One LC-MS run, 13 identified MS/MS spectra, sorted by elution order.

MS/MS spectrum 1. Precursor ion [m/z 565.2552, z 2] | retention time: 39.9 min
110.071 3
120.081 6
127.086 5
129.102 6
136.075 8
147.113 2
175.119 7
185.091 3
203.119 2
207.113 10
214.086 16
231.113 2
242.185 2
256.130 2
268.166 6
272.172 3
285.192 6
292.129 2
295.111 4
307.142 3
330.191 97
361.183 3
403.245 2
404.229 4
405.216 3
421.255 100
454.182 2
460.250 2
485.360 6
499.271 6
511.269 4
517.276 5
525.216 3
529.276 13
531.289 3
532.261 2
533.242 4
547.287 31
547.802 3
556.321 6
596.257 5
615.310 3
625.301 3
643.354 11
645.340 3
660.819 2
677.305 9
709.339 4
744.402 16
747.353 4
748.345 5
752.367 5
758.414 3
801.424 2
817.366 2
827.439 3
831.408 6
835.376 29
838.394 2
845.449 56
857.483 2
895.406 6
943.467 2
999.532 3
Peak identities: y1+ +K at 147.113, y2+ +C[Carbamidomethyl] at 307.142, y3+ +M[Oxidation] at 454.182, y4+ +A at 525.216, y5+ +A at 596.257, y6+ +L at 709.339, y7+ +E at 838.394, y8+ +G at 895.406, b3+ +AYG at 292.129, y1-H2O+ at 129.102, y6-CH4SO+ at 645.340, y8-CH4SO+ at 831.408, a2+ at 207.113, imm Y at 136.075
Peptide candidates:
1) AYGELAAM[Oxidation]C[Carbamidomethyl]K	90%
PTMs: oxidation on M8 and carbamidomethylation on C9 | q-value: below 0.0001 | Observed mass: 1128.496 Da
Probably mixed in: FM[Oxidation]SAC[Carbamidomethyl]GVADR/2 at m/z 565.24, with y1+ at 175.119, b2+ at 295.111, y3+ at 361.183, y4+ at 460.250, y5+ at 517.276, y6+ at 677.305, y7+ at 748.345, y8+ at 835.376

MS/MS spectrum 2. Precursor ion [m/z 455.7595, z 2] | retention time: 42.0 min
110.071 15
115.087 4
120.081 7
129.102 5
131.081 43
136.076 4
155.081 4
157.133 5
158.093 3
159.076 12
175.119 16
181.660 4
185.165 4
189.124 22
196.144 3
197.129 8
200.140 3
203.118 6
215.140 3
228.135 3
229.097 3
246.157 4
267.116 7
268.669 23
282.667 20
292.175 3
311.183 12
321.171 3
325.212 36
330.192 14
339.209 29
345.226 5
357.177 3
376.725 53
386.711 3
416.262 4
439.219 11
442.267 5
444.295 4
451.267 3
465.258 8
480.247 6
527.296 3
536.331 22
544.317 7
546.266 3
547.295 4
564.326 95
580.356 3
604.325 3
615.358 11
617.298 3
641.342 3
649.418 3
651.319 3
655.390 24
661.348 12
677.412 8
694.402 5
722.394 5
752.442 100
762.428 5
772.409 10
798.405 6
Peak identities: y2+ +LG at 189.124, y5+ +PGV at 442.267, y7+ +GR at 655.390, y8+ +P at 752.442, y8++ at 376.725, b2+ +SA at 159.076, b8+ at 722.394, a2+ at 131.081, a3+ at 228.135, a8+ at 694.402, int. PGR at 311.183, int. PGRPG at 465.258, int. PGRPGV at 564.326
Peptide candidates:
1) SAPGRPGVLG	90%
PTMs: none | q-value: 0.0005 | Observed mass: 909.504 Da
Probably mixed in: M[Oxidation]FAQQLR/2 at m/z 455.23, with y1+ at 175.119, y3+ at 416.262, y4+ at 544.317, y5+ at 615.358, y6+ at 762.428

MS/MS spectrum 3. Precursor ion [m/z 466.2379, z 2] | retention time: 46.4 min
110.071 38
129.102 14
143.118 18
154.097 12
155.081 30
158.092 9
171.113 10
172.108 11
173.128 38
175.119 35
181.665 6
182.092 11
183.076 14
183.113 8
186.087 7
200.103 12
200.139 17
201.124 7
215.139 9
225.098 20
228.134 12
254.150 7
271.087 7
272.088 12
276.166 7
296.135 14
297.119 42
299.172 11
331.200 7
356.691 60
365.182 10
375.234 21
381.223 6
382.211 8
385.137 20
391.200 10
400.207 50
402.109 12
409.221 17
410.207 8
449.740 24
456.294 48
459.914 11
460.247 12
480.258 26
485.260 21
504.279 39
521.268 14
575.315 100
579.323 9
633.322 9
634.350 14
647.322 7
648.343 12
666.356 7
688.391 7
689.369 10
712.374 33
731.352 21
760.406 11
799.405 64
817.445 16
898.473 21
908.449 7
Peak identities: y1+ +R at 175.119, y4+ +PAL at 456.294, y6+ +C[Carbamidomethyl]D at 731.352, b2+ +SI at 201.124, y1-NH3+ at 158.092, b2-H2O+ at 183.113, a2+ at 173.128
Peptide candidates:
1) SIC[Carbamidomethyl]DPALR	90%
PTMs: carbamidomethylation on C3 | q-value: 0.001 | Observed mass: 930.461 Da
Probably mixed in: QANLAVSHAESIR/3 at m/z 465.92, with b2+ at 200.103, y3+ at 375.234, y4+ at 504.279, y5+ at 575.315, y6+ at 712.374, y7+ at 799.405, y8+ at 898.473

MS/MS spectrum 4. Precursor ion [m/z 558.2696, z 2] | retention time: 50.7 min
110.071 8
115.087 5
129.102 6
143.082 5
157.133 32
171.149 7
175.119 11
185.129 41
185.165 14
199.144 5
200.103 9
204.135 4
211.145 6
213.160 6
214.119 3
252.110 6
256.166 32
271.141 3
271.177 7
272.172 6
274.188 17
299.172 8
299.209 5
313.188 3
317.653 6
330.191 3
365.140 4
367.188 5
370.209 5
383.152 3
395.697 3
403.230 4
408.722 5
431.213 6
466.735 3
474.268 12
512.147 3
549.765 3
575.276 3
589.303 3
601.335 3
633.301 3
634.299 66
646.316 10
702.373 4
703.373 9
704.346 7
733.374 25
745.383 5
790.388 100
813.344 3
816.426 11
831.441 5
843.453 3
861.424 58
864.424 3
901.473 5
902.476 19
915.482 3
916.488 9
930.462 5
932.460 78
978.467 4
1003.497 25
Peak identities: y2+ +GK at 204.135, y7+ at 733.374, y8+ +M at 864.424, y9+ +N at 978.467, b2+ +HN at 252.110, b3+ +M at 383.152, b7+ at 813.344, y1-H2O+ at 129.102, b3-H2O+ at 365.140, parent-NH3++ at 549.765, imm H at 110.071
Peptide candidates:
1) HNMPFGEVGK	90%
PTMs: none | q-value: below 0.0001 | Observed mass: 1114.525 Da
Probably mixed in: LAAAGVC[Carbamidomethyl]AEVR/2 at m/z 558.80, with y1+ at 175.119, b2+ at 185.129, b3+ at 256.166, y2+ at 274.188, y3+ at 403.230, y4+ at 474.268, y5+ at 634.299, y7+ at 790.388, y8+ at 861.424, y9+ at 932.460, y10+ at 1003.497

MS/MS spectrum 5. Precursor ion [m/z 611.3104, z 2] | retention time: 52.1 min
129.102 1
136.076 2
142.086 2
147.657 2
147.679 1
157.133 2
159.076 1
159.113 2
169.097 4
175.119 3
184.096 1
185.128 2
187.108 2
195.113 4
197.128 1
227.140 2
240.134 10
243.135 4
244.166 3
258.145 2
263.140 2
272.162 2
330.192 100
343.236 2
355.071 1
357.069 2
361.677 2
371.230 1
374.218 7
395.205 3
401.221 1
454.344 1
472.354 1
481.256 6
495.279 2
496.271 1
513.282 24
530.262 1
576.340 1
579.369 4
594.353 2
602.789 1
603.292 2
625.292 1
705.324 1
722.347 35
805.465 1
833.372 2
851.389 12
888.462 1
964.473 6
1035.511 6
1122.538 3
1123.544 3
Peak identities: y1+ +R at 175.119, y3+ +GY at 395.205, y5+ +TE at 625.292, y6+ +P at 722.347, y6++ at 361.677, y7+ +E at 851.389, y8+ +L at 964.473, y9+ +A at 1035.511, y10+ +S at 1122.538, b2+ +VS at 187.108, b3+ +A at 258.145, b4+ +L at 371.230, y6-NH3+ at 705.324, y7-H2O+ at 833.372, b2-H2O+ at 169.097, b3-H2O+ at 240.134, a2+ at 159.113, a4+ at 343.236, int. SAL at 272.162, imm Y at 136.076, y10+ M+1 at 1123.544
Peptide candidates:
1) VSALEPTEGYR	99%
PTMs: none | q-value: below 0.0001 | Observed mass: 1220.606 Da

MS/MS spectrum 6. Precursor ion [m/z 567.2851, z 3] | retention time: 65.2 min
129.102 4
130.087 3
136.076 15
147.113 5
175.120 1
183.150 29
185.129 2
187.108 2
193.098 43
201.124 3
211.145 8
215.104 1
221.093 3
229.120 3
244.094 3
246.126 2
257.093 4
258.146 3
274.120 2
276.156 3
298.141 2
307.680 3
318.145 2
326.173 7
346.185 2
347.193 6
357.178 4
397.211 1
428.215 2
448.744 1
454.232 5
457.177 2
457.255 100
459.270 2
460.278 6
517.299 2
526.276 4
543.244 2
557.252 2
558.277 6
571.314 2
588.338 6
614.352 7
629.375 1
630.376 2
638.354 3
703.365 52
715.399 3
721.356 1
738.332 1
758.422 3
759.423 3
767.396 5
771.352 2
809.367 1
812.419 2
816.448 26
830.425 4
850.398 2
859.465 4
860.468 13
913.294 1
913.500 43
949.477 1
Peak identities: y1+ +K at 147.113, y5+ at 517.299, y6+ +P at 614.352, y6++ at 307.680, y7+ +T at 715.399, y8+ +D at 830.425, b2+ +VE at 229.120, b5+ +EQG at 543.244, b7+ +LD at 771.352, y1-H2O+ at 129.102, y1-NH3+ at 130.087, y8-H2O+ at 812.419, a2+ at 201.124
Peptide candidates:
1) VEEQGLDVDTPAEVAK	90%
PTMs: none | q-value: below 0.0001 | Observed mass: 1698.833 Da
Probably mixed in: GYPIDQLAEK/2 at m/z 567.30, with b2+ at 221.093, y2+ at 276.156, b3+ at 318.145, y3+ at 347.193, y4+ at 460.278, y5+ at 588.338, y6+ at 703.365, y7+ at 816.448, y8+ at 913.500

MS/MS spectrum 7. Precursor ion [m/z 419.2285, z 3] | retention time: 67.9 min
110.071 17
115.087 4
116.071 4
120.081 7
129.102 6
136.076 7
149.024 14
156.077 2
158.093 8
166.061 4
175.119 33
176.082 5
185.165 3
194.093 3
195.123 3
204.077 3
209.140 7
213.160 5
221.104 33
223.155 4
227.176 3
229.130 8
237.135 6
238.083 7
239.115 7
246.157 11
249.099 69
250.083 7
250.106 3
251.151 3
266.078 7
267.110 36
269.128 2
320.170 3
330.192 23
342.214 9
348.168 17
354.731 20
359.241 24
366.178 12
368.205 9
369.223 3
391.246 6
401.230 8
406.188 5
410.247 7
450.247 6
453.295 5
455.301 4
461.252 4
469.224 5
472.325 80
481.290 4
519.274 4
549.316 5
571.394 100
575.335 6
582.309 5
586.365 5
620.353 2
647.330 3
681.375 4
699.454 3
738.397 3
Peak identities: y1+ +R at 175.119, y3+ +AC[Carbamidomethyl] at 406.188, y4+ +L at 519.274, y5+ +Q at 647.330, b4+ at 368.205, b5+ +I at 481.290, y1-NH3+ at 158.093, a5+ at 453.295
Peptide candidates:
1) RGPGIQQLAC[Carbamidomethyl]R	85%
PTMs: carbamidomethylation on C10 | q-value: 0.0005 | Observed mass: 1254.664 Da
Probably mixed in: EHVLLAR/2 at m/z 419.25, with y2+ at 246.157, b2+ at 267.110, y3+ at 359.241, b3+ at 366.178, y4+ at 472.325, y5+ at 571.394

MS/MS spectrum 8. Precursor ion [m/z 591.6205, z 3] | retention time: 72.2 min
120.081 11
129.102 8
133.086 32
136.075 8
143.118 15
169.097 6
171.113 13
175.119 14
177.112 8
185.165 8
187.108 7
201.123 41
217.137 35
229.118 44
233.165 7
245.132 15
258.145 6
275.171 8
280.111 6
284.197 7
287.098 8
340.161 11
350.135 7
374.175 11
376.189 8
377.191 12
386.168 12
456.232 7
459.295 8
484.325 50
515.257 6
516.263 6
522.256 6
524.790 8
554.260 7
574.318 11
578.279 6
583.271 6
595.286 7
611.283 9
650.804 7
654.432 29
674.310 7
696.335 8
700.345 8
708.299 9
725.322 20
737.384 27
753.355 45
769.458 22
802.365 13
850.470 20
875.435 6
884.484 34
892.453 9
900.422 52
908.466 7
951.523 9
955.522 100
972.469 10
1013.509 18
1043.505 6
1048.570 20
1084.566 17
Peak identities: y1+ +R at 175.119, y4+ +GHS at 456.232, y6+ +M[Oxidation]A at 674.310, y7+ +Q at 802.365, y9+ +GI at 972.469, y10+ +A at 1043.505, y10++ at 522.256, y12++ +EQ at 650.804, y13++ +V at 700.345, b2+ +ML at 245.132, b3+ +E at 374.175, y9-CH4SO+ at 908.466, a2+ at 217.137
Peptide candidates:
1) MLEVEQAGIQM[Oxidation]AGHSR	90%
PTMs: oxidation on M11 | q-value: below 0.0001 | Observed mass: 1771.840 Da
Probably mixed in: VGGGDPAGNPTLYDAIQK/3 at m/z 591.63, with y2+ at 275.171, b5+ at 386.168, y4+ at 459.295, b7+ at 554.260, y5+ at 574.318, b8+ at 611.283, b9+ at 725.322, y6+ at 737.384, y7+ at 850.470, y9+ at 1048.570

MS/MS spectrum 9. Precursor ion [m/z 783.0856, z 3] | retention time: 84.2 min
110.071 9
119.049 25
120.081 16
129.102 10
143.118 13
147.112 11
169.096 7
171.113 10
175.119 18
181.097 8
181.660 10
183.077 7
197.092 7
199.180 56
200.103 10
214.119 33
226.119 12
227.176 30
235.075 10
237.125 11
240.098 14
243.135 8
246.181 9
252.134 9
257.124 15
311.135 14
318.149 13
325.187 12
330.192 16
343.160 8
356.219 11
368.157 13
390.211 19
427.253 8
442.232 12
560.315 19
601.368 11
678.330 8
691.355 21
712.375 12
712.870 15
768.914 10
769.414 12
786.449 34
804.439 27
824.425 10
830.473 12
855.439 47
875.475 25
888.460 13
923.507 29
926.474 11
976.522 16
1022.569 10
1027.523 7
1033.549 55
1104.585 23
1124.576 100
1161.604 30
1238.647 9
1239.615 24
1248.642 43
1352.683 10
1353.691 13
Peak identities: y1+ +K at 147.112, y2+ +V at 246.181, y7+ at 601.368, y9+ +GQ at 786.449, y10+ +H at 923.507, y11+ +V at 1022.569, y13+ +SE at 1238.647, y14+ +N at 1352.683, y15++ +A at 712.375, y16++ +L at 768.914, b2+ +LL at 227.176, b3+ +E at 356.219, b4+ +A at 427.253, y1-H2O+ at 129.102, y9-NH3+ at 769.414, y17-NH3++ at 824.425, y18-NH3++ at 888.460, a2+ at 199.180, int. GQA at 257.124, int. LEAQ at 442.232, imm H at 110.071, y14+ M+1 at 1353.691
Peptide candidates:
1) LLEAQQQLANSEVHGQAGGGLVK	99%
PTMs: none | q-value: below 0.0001 | Observed mass: 2346.235 Da

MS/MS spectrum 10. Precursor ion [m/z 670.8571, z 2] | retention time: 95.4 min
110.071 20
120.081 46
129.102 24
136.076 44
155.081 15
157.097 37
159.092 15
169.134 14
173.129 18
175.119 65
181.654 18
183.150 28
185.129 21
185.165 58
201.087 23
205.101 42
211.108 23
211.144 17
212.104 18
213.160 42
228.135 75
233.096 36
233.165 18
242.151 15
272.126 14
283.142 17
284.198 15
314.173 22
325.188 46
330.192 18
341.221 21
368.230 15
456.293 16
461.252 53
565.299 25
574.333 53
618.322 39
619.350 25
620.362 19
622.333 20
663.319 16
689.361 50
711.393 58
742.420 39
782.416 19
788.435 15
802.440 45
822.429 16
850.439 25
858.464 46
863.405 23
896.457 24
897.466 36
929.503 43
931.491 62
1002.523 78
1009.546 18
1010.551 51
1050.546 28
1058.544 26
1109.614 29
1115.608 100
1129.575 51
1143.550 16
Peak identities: y1+ +R at 175.119, y4+ +APL at 456.293, y5+ +Y at 619.350, y6+ +Y at 782.416, y7+ +N at 896.457, y8+ +L at 1009.546, b2+ +TM at 233.096, y3-NH3+ at 368.230, a2+ at 205.101, imm Y at 136.076
Peptide candidates:
1) TMVLNYYAPLR	90%
PTMs: none | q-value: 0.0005 | Observed mass: 1339.700 Da

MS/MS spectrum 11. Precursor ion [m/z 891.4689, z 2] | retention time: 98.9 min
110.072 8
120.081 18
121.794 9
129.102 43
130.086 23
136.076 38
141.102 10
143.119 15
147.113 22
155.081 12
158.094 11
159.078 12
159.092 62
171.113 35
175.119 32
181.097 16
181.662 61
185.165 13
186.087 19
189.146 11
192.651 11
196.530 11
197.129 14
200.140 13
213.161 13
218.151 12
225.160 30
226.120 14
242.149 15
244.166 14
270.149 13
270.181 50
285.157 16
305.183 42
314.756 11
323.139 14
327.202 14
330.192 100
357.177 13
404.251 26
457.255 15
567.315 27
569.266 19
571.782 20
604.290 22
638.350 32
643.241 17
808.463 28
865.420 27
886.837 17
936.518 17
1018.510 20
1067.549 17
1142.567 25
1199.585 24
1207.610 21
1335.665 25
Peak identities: y1+ +K at 147.113, y2+ +A at 218.151, y3+ +S at 305.183, y4+ +V at 404.251, y5+ +Y at 567.315, y6+ +A at 638.350, y8+ +GI at 808.463, y10+ +GA at 936.518, y11+ +M at 1067.549, b2+ +IG at 171.113, b3+ +V at 270.181, y1-H2O+ at 129.102, y1-NH3+ at 130.086, y2-H2O+ at 200.140, y13-CH4SO+ at 1207.610, a2+ at 143.119, int. GAG at 186.087, int. LGA at 242.149, int. GVLG at 327.202, imm Y at 136.076
Peptide candidates:
1) IGVLGAGM[Oxidation]MGAGIAYVSAK	95%
PTMs: oxidation on M8 | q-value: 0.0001 | Observed mass: 1780.923 Da

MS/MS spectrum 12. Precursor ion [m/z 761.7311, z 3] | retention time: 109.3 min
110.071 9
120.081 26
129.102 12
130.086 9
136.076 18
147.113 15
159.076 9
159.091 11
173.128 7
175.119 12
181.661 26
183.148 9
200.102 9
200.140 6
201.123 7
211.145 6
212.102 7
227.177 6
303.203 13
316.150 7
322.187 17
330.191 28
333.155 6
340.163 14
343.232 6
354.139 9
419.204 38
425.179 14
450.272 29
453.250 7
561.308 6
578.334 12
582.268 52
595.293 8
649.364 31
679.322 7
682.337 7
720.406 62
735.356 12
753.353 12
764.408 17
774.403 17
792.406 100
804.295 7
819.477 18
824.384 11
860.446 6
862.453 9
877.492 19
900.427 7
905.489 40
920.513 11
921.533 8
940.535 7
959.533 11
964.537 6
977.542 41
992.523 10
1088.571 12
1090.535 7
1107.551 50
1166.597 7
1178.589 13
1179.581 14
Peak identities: y1+ +K at 147.113, y3+ +GV at 303.203, y4+ +F at 450.272, y5+ +Q at 578.334, y6+ +A at 649.364, y7+ +A at 720.406, y8+ +V at 819.477, y9+ +T at 920.513, y10+ +G at 977.542, b3+ +RFD at 419.204, b4+ +Y at 582.268, b5+ +P at 679.322, b5++ at 340.163, b6+ +L at 792.406, b7+ +L at 905.489, b7++ at 453.250, b8+ +S at 992.523, b9+ +D at 1107.551, b10+ +A at 1178.589, b12++ +QG at 682.337, y1-H2O+ at 129.102, y1-NH3+ at 130.086, y5-NH3+ at 561.308, y10-H2O+ at 959.533, y11-NH3+ at 1088.571, b6-H2O+ at 774.403, b9-NH3+ at 1090.535, a6+ at 764.408, a7+ at 877.492, int. GT at 159.076, int. LS-CO at 173.128, int. PL-CO at 183.148, int. AQ at 200.102, int. LS at 201.123, int. PL at 211.145, int. LL at 227.177, int. LSD at 316.150, int. QFG at 333.155, imm F at 120.081, imm Y at 136.076
Peptide candidates:
1) RFDYPLLSDAQGTVAAQFGVK	99%
PTMs: none | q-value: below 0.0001 | Observed mass: 2282.171 Da

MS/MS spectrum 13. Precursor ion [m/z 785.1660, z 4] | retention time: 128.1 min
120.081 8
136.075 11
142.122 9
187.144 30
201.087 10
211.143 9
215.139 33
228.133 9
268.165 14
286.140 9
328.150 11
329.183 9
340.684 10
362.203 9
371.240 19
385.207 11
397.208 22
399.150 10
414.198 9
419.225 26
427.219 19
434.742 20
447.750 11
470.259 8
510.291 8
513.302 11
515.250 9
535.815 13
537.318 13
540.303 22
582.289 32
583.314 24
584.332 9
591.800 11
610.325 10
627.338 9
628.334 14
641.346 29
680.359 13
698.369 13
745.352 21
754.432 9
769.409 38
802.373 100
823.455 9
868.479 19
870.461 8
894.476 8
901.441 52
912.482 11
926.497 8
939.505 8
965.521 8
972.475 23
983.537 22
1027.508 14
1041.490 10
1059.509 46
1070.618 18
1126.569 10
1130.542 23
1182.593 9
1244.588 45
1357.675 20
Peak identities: y3+ +NTK at 362.203, y4+ +G at 419.225, y5+ +Y at 582.289, y6+ +Y at 745.352, y7+ +G at 802.373, y8+ +V at 901.441, y9+ +A at 972.475, y10+ +S at 1059.509, y11+ +A at 1130.542, y12+ +N at 1244.588, y13+ +I at 1357.675, b2+ +IT at 215.139, b6+ at 641.346, b7+ +L at 754.432, b10+ +SAA at 983.537, y10-H2O+ at 1041.490, b8-H2O+ at 823.455, b10-H2O+ at 965.521, a2+ at 187.144, int. IN at 228.133, int. VAD at 286.140, int. PTE at 328.150, int. SAAV at 329.183, int. PTEV at 427.219, int. PTEVL at 540.303, imm Y at 136.075
Peptide candidates:
1) ITPTEVLSAAVADAGVATLINASAVGYYGNTK	90%
PTMs: none | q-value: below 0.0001 | Observed mass: 3136.635 Da
Probably mixed in: WVASVEELMNAVDESIPDPVR/3 at m/z 786.05, with y3+ at 371.240, y8+ at 912.482, y9+ at 1027.508, y10+ at 1126.569

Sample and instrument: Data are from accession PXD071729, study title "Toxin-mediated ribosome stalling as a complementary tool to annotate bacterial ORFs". Sampled organism(s): Mycobacterium tuberculosis H37Rv. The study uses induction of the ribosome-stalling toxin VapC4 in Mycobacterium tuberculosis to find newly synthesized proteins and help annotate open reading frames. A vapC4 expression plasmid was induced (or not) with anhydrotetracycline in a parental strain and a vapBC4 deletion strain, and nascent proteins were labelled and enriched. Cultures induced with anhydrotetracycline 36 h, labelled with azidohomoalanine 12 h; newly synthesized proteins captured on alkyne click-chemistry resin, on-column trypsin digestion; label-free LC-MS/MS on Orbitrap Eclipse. Protein digestion was performed with trypsin. Data were collected on Orbitrap Eclipse.